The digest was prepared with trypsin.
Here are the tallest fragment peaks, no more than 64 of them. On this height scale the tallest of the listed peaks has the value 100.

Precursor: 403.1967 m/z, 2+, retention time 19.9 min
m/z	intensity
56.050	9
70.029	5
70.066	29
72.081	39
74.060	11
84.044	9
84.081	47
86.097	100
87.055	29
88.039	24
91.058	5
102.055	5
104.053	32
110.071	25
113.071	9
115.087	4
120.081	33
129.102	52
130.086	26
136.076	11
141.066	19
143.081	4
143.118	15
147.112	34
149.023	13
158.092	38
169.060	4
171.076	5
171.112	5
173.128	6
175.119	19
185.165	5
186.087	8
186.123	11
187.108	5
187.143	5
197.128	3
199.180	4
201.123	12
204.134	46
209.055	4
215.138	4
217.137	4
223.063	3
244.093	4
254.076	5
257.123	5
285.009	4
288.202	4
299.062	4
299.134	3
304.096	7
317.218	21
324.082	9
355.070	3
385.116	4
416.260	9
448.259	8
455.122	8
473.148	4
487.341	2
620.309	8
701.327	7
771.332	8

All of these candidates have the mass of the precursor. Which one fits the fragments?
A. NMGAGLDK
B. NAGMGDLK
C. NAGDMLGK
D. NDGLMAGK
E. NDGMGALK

Answer: C

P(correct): 99%
Annotation: immonium K-NH3 (84.081) | immonium L/I (86.097) | a1 (87.055) | immonium D (88.039) | immonium M (104.053) | y1-H2O (129.102) | y1-NH3 (130.086) | y1 (147.112) | a2 (158.092) | b2-NH3 (169.060) | b2 (186.087) | y2-H2O (186.123) | y2-NH3 (187.108) | y2 (204.134) | AGD internal (244.093) | GDM internal (304.096) | y3 (317.218) | y4 (448.259) | y6 (620.309)